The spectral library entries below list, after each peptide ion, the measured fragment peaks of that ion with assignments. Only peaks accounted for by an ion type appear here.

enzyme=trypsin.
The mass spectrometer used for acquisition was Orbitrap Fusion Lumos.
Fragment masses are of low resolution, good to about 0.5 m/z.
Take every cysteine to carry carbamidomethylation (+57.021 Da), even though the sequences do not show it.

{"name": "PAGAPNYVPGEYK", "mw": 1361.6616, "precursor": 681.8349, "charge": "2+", "data": [[508.56, 0.020, "b6"], [534.16, 0.111, "y9++"], [593.49, 1.000, "y5"], [594.47, 0.060, "y5 iso1"], [643.50, 0.026, "a7"], [654.46, 0.026, "b7-NH3"], [671.44, 0.051, "b7"], [692.52, 0.112, "y6"], [742.50, 0.027, "a8"], [770.48, 0.053, "b8"], [855.50, 0.054, "y7"], [969.54, 0.044, "y8"], [1066.53, 0.330, "y9"], [1067.52, 0.058, "y9 iso1"], [1194.54, 0.053, "y11"], [1265.58, 0.026, "y12"]]}
Certainty: 99%

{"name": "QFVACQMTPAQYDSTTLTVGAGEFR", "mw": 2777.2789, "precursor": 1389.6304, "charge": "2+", "data": [[175.11, 0.152, "y1"], [259.27, 0.047, "b2-NH3"], [276.19, 0.078, "b2"], [322.23, 0.234, "y2"], [358.21, 0.186, "b3-NH3"], [375.22, 0.050, "b3"], [429.23, 0.267, "b4-NH3"], [430.17, 0.049, "b4-NH3 iso1"], [446.36, 0.067, "b4"], [508.25, 0.300, "y4"], [509.25, 0.110, "y4 iso1"], [579.34, 0.087, "y5"], [589.28, 0.111, "b5-NH3"], [606.18, 0.063, "b5"], [636.30, 1.000, "y6"], [637.29, 0.336, "y6 iso1"], [735.40, 0.147, "y7"], [736.48, 0.083, "y7 iso1"], [836.41, 0.391, "y8"], [837.49, 0.173, "y8 iso1"], [907.19, 0.048, "y17++"], [948.35, 0.056, "b8-H2O"], [966.45, 0.107, "b8"], [1050.57, 0.086, "y10"], [1051.65, 0.071, "y10 iso1"], [1238.52, 0.073, "y12"]]}
Certainty: 90%